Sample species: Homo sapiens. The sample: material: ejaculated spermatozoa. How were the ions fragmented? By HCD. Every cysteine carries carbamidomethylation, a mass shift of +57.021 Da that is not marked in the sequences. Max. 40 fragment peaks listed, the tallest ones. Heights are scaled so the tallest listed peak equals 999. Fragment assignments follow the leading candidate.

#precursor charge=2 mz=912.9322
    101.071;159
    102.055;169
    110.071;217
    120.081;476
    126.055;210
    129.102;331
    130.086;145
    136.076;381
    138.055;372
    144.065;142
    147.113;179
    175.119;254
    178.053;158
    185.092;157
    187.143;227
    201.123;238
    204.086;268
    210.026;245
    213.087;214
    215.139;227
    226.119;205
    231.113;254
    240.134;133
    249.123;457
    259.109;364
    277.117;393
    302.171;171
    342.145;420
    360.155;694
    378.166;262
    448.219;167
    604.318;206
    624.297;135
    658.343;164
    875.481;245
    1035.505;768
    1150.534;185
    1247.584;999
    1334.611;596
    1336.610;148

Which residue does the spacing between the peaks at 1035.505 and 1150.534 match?
The spacing comes out at 115.029. That corresponds to aspartate (D), residue mass 115.027.

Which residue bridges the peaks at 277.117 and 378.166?
Observed difference: 101.049. Matching residue: threonine (T). Residue mass: 101.048.

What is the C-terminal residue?
Residue: phenylalanine (F).

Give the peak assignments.
448.22 is y4 | 604.32 is y5 | 875.48 is y8 | 1035.51 is y9 | 1150.53 is y10 | 1247.58 is y11 | 624.30 is y11(2+) | 1334.61 is y12 | 277.12 is b2 | 378.17 is b3 | 259.11 is b2-H2O | 360.16 is b3-H2O | 102.06 is a1 | 249.12 is a2 | 185.09 is internal SP | 187.14 is internal TI-CO | 201.12 is internal IS | 213.09 is internal PD | 215.14 is internal TI | 226.12 is internal PQ | 302.17 is internal TIS | 101.07 is Q immonium | 120.08 is F immonium

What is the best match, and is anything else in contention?
EFTISPDCGTIRPQGF
Match confidence: 0.99

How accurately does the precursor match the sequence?
The calculated value is m/z 912.9329, and the resulting error is -0.8 ppm.

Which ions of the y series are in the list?
y4, y5, y8, y9, y10, y11 and y12.